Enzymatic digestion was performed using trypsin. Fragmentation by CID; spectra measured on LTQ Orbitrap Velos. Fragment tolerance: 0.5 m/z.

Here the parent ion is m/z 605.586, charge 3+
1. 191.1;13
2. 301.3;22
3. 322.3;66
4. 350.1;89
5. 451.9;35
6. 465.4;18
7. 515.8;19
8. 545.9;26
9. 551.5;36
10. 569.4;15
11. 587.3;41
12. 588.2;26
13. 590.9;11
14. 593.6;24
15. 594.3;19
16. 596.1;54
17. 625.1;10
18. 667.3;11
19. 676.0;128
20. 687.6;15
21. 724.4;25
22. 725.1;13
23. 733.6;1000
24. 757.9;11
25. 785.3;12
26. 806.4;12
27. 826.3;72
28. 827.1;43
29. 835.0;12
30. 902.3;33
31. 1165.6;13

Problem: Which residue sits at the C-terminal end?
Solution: K, lysine.

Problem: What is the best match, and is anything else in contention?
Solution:
  YWDC[+57.0215]C[+57.0215]KPSC[+57.0215]AWPGK (confidence 99%)

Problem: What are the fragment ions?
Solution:
  301.3 y3
  902.3 y8
  451.9 y8++
  596.1 y10++
  676.0 y11++
  733.6 y12++
  551.5 y13+++
  350.1 b2
  785.3 b5
  724.4 y12-H2O++
  322.3 a2

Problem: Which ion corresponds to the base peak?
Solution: The m/z 733.6 peak is y12++, meaning the last 12 residues (DCCKPSCAWPGK), charge 2+.

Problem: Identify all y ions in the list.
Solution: y3, y8, y10, y11, y12 and y13.

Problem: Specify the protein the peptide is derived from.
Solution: Cellulase (HYQ45_012984, A0A8I3ALC3), residues 32 to 45; number of other genes with the same peptide: 4.